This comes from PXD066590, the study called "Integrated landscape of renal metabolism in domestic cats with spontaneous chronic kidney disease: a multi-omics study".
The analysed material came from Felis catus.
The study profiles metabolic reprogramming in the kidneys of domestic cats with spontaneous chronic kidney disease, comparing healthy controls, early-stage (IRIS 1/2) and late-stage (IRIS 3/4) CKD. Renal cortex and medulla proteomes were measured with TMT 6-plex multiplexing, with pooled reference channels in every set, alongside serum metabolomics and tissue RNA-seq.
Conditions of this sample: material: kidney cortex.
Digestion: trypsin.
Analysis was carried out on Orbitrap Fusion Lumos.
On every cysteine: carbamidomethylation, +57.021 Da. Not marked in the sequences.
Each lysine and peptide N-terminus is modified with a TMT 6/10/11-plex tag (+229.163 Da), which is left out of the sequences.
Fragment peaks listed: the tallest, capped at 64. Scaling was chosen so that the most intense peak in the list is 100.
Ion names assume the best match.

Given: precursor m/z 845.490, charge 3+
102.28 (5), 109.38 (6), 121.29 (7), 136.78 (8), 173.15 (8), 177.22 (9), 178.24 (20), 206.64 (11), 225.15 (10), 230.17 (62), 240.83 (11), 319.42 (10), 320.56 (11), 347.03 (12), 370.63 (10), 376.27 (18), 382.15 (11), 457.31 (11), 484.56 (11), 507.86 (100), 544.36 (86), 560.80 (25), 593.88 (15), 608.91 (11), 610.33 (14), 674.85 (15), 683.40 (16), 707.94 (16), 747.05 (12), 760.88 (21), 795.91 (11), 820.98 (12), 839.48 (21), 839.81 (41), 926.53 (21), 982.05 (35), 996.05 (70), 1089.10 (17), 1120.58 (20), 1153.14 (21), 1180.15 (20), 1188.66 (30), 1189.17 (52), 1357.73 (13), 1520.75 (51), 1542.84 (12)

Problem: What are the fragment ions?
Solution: 376.27 -> y1+; 544.36 -> y3+; 507.86 -> y5++; 593.88 -> y7++; 707.94 -> y9++; 820.98 -> y11++; 926.53 -> y13++; 457.31 -> b2+; 683.40 -> b4+; 1120.58 -> b8+; 560.80 -> b8++; 610.33 -> b9++; 674.85 -> b10++; 1520.75 -> b12+; 760.88 -> b12++; 996.05 -> b14++; 982.05 -> y14-H2O++; 839.48 -> precursor-H2O+++; 839.81 -> precursor-NH3+++; 230.17 -> cleaved tag

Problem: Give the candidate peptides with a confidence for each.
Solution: {"ARPEPNPEVEGDLKPAK": "confident"}